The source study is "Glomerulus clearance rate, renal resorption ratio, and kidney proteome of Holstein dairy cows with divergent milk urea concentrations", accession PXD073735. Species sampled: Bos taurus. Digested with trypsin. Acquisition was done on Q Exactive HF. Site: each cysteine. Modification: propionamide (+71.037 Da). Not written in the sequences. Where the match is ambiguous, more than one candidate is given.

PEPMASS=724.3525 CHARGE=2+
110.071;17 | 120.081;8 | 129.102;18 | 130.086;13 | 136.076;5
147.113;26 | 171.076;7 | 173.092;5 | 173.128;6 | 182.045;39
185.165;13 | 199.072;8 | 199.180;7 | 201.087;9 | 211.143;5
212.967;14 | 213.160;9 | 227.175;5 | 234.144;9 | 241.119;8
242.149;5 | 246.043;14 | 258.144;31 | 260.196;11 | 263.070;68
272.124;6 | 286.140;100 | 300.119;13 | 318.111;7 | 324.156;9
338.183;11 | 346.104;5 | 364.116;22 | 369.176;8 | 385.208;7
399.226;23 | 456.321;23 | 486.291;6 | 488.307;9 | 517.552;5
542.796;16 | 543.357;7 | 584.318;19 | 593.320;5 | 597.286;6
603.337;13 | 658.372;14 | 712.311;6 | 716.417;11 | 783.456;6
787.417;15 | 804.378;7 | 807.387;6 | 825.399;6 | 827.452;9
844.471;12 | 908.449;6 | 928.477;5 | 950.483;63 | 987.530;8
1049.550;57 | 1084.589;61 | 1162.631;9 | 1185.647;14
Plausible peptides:
#1 DM(+15.99)TPE(+14.02)QLDDILK (highly likely, 90%)
Error: -0.5 ppm; Matched intensity: 38%; Bond coverage: 9 of 11; Source protein: Sodium/potassium-transporting ATPase subunit alpha-1 (ATP1A1, Q08DA1)
Peak identities:
147.113,y1
260.196,y2
488.307,y4
603.337,y5
716.417,y6
844.471,y7
987.530,y8
1084.589,y9
542.796,y9^2
593.320,y10^2
263.070,b2
364.116,b3
129.102,y1-18
130.086,y1-17
827.452,y7-17
584.318,y10-18^2
199.072,b2-64
300.119,b3-64
346.104,b3-18
369.176,internal PE(+14.02)Q
385.208,internal E(+14.02)QL
597.286,internal PE(+14.02)QLD
712.311,internal PE(+14.02)QLDD